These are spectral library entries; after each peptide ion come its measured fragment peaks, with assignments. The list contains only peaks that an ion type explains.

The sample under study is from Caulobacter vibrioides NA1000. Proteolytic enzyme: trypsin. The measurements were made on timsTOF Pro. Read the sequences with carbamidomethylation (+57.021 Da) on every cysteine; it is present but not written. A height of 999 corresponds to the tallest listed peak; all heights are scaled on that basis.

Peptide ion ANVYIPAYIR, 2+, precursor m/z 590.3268
257.158 15 a3
285.153 81 b3
420.220 20 a4
431.191 38 b4-NH3
448.215 63 b4
522.302 26 y4
533.307 22 a5
544.272 20 b5-NH3
561.305 19 b5
602.332 47 y5-NH3
619.354 999 y5
732.440 368 y6
895.501 378 y7
994.569 94 y8
Confidence: 0.98

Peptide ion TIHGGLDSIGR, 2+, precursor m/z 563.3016
334.189 24 b3-H2O
352.197 98 b3
432.254 63 y4
512.779 41 y10²⁺
547.282 35 y5
554.297 31 precursor-H2O²⁺
579.322 17 b6
660.368 18 y6
694.347 27 b7
717.386 91 y7
774.409 370 y8
911.465 999 y9
1125.598 803 precursor
Confidence: 0.99

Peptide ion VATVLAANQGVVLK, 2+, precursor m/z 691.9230
254.153 126 b3-H2O
260.195 48 y2
272.155 179 b3
343.233 70 a4
353.220 286 b4-H2O
359.266 86 y3
371.231 135 b4
385.242 178 ATVL internal
456.315 125 a5
466.301 292 b5-H2O
484.310 122 b5
506.811 61 y10²⁺
515.354 52 y5
537.338 98 b6-H2O
555.347 89 b6
598.360 61 y12-NH3²⁺
608.371 52 b7-H2O
683.402 55 precursor-NH3²⁺
740.423 42 b8
757.457 505 y7
828.494 754 y8
899.528 999 y9
1012.616 637 y10
1111.672 111 y11
Confidence: 0.99

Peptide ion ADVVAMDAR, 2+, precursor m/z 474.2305
246.154 128 y2
258.142 96 a3
286.137 108 b3
343.168 16 y3-H2O
357.207 16 a4
361.180 41 y3
385.204 57 b4
389.148 14 AMDA internal
492.221 229 y4
546.234 17 y5-NH3
563.259 999 y5
645.307 27 y6-NH3
662.324 996 y6
761.396 101 y7
876.419 69 y8
Confidence: 0.99